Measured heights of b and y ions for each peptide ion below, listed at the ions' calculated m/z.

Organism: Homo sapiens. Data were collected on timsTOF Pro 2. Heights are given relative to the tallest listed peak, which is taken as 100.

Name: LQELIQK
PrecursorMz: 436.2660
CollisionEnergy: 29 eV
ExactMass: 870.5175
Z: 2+
mzs: [242.150,275.171,371.193,388.255,484.277,501.340,597.361,630.382,758.441]
intensities: [70,100,49,53,52,58,53,49,51]
assignment: ["b2","y2","b3","y3","b4","y4","b5","y5","y6"]

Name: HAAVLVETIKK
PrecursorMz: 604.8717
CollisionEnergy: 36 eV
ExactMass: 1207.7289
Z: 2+
mzs: [379.209,489.340,492.293,591.361,618.382,717.451,720.404,821.452,830.535,929.603,1000.640,1071.677]
intensities: [74,45,26,100,49,22,35,40,15,64,59,59]
assignment: ["b4","y4","b5","b6","y5","y6","b7","b8","y7","y8","y9","y10"]

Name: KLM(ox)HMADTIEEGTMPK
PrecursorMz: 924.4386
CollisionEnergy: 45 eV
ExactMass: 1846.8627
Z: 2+
mzs: [244.166,389.222,526.281,533.275,657.321,662.318,728.358,791.360,843.385,904.444,1005.492,1186.559,1191.556,1315.602,1322.597,1473.671,1604.712]
intensities: [100,40,31,44,59,41,49,13,57,33,29,32,41,31,6,14,36]
assignment: ["y2","b3","b4","y5","b5","y6","b6","y7","b7","y8","y9","b10","y11","b11","y12","b13","b14"]

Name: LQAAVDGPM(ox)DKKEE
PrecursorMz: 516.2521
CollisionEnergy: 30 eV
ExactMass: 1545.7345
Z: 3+
mzs: [242.150,313.187,405.198,446.708,475.218,532.732,533.293,582.266,617.785,648.320,653.303,717.332,795.355,892.408,899.429,949.430,1064.456,1163.525,1234.562]
intensities: [52,47,58,53,67,55,36,40,100,77,74,14,35,30,33,23,8,11,36]
assignment: ["b2","b3","y3","y7 2+","y8 2+","y9 2+","y4","y10 2+","y11 2+","y5","y12 2+","y13 2+","y6","y7","b9","y8","y9","y10","y11"]

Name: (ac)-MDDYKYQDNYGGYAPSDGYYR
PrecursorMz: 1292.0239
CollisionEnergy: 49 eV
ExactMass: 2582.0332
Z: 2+
mzs: [558.267,673.294,857.379,858.334,928.416,1091.479,1101.419,1482.628]
intensities: [67,51,38,100,72,68,46,63]
assignment: ["y4","y5","y7","b6","y8","y9","b8","y13"]

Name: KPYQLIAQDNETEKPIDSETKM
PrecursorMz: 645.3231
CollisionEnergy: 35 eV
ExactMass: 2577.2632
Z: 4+
mzs: [372.226,379.201,389.218,460.723,508.244,517.277,589.292,595.276,630.361,639.816,701.354,704.337,710.303,743.445,761.359,814.482,818.872,823.387,882.901,918.420,920.439,942.541,974.962,992.505,1048.534,1057.568,1171.611,1278.625,1407.667,1530.743]
intensities: [49,63,47,62,20,33,50,52,100,51,29,47,4,78,39,32,46,12,34,47,26,36,14,23,22,26,20,14,23,32]
assignment: ["b6 2+","y3","b3","y8 2+","y4","b4","y10 2+","y5","b5","y11 2+","b12 2+","y12 2+","y6","b6","y13 2+","b7","y14 2+","y7","y15 2+","y16 2+","y8","b8","y17 2+","b17 2+","y9","b9","b10","y11","y12","b13"]

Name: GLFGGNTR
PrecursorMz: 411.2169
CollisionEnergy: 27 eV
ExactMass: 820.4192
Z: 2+
mzs: [318.181,390.210,447.231,504.252,651.321]
intensities: [17,21,25,100,66]
assignment: ["b3","y3","y4","y5","y6"]

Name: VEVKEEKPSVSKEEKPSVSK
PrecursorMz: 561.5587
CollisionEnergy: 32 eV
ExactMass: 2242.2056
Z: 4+
mzs: [229.118,234.145,259.153,387.721,420.245,456.282,516.290,517.298,559.806,585.324,606.827,609.340,645.393,652.856,670.875,701.383,714.367,735.396,765.430,774.436,799.917,829.952,842.462,863.965,894.473,903.478,939.515,956.007,958.520,1031.573,1072.576,1118.605,1125.615,1217.674,1304.706]
intensities: [31,34,32,30,12,19,8,80,29,34,29,33,28,40,34,100,20,29,20,28,24,30,21,37,28,18,31,43,23,12,10,22,7,13,14]
assignment: ["b2","y2","y5 2+","y7 2+","y4","b4","y9 2+","y5","y10 2+","b5","b11 2+","y11 2+","y6","y12 2+","b12 2+","y13 2+","b6","b13 2+","y14 2+","y7","b14 2+","y15 2+","b7","b15 2+","y16 2+","y8","b8","b17 2+","y17 2+","y9","y19 2+","y10","b10","y11","y12"]

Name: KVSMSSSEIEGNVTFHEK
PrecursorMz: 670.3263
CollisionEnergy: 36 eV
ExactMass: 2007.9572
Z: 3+
mzs: [413.214,437.725,446.243,466.235,475.237,560.283,620.307,625.290,651.820,661.330,674.824,707.339,760.399,836.382,874.442,891.404,931.463,931.933,940.938,949.466,1060.506,1135.530,1173.590,1249.573]
intensities: [86,62,53,46,60,54,100,58,69,81,64,65,36,77,42,58,95,52,56,34,26,21,64,31]
assignment: ["y3","y7 2+","b4","y8 2+","b9 2+","y4","b6","b12 2+","y11 2+","y5","b13 2+","b7","y6","b8","y7","y16 2+","y8","b17 2+","y17 2+","b9","y9","b11","y10","b12"]